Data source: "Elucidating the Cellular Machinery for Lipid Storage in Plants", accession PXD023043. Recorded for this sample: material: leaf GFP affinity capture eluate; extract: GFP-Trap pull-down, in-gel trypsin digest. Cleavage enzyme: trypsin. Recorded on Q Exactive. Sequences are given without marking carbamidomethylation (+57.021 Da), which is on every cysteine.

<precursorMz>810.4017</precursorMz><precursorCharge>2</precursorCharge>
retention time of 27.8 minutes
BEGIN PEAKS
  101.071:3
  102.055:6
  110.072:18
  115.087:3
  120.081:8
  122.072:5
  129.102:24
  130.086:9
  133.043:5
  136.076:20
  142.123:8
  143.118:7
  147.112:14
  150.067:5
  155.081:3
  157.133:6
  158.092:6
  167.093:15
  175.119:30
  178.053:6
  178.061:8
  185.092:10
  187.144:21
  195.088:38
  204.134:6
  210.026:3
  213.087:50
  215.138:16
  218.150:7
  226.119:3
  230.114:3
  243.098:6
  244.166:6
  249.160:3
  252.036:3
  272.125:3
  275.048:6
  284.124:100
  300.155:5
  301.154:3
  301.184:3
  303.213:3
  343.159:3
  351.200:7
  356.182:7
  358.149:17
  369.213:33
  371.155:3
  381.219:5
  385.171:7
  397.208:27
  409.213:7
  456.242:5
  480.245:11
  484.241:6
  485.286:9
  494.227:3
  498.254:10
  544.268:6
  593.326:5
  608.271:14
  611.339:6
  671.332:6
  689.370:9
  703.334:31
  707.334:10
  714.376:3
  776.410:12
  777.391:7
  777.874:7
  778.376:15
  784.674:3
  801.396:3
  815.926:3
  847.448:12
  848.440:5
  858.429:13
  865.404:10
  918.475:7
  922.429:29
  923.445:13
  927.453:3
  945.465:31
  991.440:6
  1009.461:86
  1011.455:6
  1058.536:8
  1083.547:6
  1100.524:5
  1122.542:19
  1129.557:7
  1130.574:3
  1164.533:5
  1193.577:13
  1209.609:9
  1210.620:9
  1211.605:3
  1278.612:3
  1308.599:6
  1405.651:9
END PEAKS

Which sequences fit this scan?
LTPDAISGSAVNM[+15.9949]EAK
Confidence in the match: confident, 99%

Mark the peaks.
147.112 y1
218.150 y2
494.227 y4
608.271 y5
707.334 y6
778.376 y7
865.404 y8
922.429 y9
1009.461 y10
1122.542 y11
1193.577 y12
1308.599 y13
1405.651 y14
703.334 y14++
215.138 b2
498.254 b5
611.339 b6
129.102 y1-H2O
130.086 y1-NH3
544.268 y5-CH4SO
714.376 y7-CH4SO
858.429 y9-CH4SO
945.465 y10-CH4SO
991.440 y10-H2O
671.332 y14-CH4SO++
480.245 b5-H2O
593.326 b6-H2O
1209.609 b13-CH4SO
187.144 a2
801.396 prec-H2O++
284.124 internal-PDA
300.155 internal-DAI
385.171 internal-TPDA
397.208 internal-PDAI
484.241 internal-PDAIS
102.055 immonium E
1210.620 b13-CH4SO iso1

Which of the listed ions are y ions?
y1, y2, y4, y5, y6, y7, y8, y9, y10, y11, y12, y13 and y14.

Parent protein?
Carotene epsilon-monooxygenase, chloroplastic (LOC104210223, A0A1U7UMF8, Nicotiana sylvestris), residues 197 to 212 (shared; other genes: 2).

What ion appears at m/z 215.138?
The annotation at m/z 215.138 is b2, which stands for the first 2 residues (LT), charge 1+.